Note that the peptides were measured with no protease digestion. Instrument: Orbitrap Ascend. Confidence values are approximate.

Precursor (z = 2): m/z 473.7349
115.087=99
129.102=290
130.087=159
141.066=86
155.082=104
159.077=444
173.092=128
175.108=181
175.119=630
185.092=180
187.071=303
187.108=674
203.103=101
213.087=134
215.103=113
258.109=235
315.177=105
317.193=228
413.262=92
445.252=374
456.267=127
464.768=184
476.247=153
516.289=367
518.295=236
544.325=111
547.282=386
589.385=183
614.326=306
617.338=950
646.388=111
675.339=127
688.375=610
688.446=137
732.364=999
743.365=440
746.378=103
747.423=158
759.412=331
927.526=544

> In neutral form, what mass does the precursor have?
Take the m/z, subtract 1.00728, multiply what remains by 2, and you get 945.455 Da.

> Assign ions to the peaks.
175.119 y1 +R, 476.247 y4 +EAT, 547.282 y5 +A, 675.339 y6 +Q, 732.364 y7 +G, 215.103 b2 +DV, 187.108 a2

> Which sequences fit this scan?
DVGQAEATR (high)
Apparently also in the isolation window: DAAATAAAQR [z=2] - 187.071 b2, 258.109 b3, 445.252 y4, 516.289 y5, 617.338 y6, 688.375 y7, 759.412 y8